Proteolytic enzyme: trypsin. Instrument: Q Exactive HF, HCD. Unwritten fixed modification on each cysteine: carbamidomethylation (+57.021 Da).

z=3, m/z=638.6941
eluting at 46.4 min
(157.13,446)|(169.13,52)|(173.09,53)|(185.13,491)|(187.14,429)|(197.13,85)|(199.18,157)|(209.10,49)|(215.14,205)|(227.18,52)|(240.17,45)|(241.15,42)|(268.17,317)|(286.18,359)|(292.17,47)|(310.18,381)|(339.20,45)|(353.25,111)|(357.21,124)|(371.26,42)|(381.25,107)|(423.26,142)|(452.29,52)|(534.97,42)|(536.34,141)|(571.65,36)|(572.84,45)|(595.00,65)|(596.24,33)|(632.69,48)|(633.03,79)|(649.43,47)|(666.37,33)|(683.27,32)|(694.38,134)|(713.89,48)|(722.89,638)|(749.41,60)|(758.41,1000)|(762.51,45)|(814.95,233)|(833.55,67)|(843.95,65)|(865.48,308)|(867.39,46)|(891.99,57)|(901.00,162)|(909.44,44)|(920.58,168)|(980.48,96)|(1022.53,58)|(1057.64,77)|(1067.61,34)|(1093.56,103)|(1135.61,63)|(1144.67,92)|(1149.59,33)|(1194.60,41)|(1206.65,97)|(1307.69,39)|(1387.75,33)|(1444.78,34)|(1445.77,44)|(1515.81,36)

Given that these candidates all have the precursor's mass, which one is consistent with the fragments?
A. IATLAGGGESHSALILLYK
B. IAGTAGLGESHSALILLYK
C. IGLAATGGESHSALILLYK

Answer: A
Matched ions (b and y): 21 for A, 13 for B and 13 for C.

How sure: confident, 99%
Peak annotations:
| m/z | ion |
|---|---|
| 157.13 | a2 |
| 173.09 | int(AT) |
| 185.13 | b2 |
| 187.14 | int(TL-CO) |
| 197.13 | int(TL-H2O) |
| 199.18 | int(LI-CO) |
| 215.14 | int(TL) |
| 227.18 | int(LI) |
| 268.17 | b3-H2O |
| 286.18 | b3 |
| 292.17 | y2-H2O |
| 310.18 | y2 |
| 357.21 | int(ATLA) |
| 381.25 | b4-H2O |
| 423.26 | y3 |
| 452.29 | b5-H2O |
| 536.34 | y4 |
| 572.84 | y10 2+ |
| 632.69 | p-H2O 3+ |
| 633.03 | p-H2O 3+ isotope |
| 649.43 | y5 |
| 694.38 | y13 2+ |
| 713.89 | y14-H2O 2+ |
| 722.89 | y14 2+ |
| 749.41 | y15-H2O 2+ |
| 758.41 | y15 2+ |
| 762.51 | y6 |
| 814.95 | y16 2+ |
| 833.55 | y7 |
| 865.48 | y17 2+ |
| 891.99 | y18-H2O 2+ |
| 901.00 | y18 2+ |
| 920.58 | y8 |
| 1057.64 | y9 |
| 1144.67 | y10 |
| 1387.75 | y13 |
| 1444.78 | y14 |
| 1445.77 | y14 isotope |
| 1515.81 | y15 |